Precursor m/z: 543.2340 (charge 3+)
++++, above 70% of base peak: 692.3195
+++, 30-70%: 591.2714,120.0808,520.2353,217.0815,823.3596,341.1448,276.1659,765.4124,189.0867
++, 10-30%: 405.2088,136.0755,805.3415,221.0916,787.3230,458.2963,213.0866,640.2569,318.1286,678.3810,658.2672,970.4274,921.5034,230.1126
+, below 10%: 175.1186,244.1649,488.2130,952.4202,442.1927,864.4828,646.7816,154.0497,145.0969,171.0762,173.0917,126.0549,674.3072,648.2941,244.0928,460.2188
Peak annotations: 175.1186 y1, 276.1659 y2, 405.2088 y3, 520.2353 y4, 591.2714 y5, 692.3195 y6, 823.3596 y7, 970.4274 y8, 217.0815 b2, 318.1286 b3, 658.2672 b6, 805.3415 b7, 674.3072 y6-H2O, 952.4202 y8-H2O, 646.7816 y11-H2O++, 640.2569 b6-H2O, 787.3230 b7-H2O, 189.0867 a2, 145.0969 int(TA-CO), 173.0917 int(TA), 213.0866 int(PD), 244.0928 int(DQ), 341.1448 int(PDQ), 442.1927 int(TPDQ), 488.2130 int(PDQF), 120.0808 imm(F)
Potential peptides: {"SETPDQFMTADETR": "firm, 99%"}
Modifications: none
Formula: C66H102N18O28S
Precursor mass error: -1.8 ppm
Intensity explained: 78%
Bond coverage: 10 of 13
Source protein: CD44 antigen (CD44, P16070)
Neutral mass: 1626.680 Da
Stretches of unproven order: S1-E2, P4-Q6

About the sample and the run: Material from Homo sapiens was analysed. Fragmented by HCD.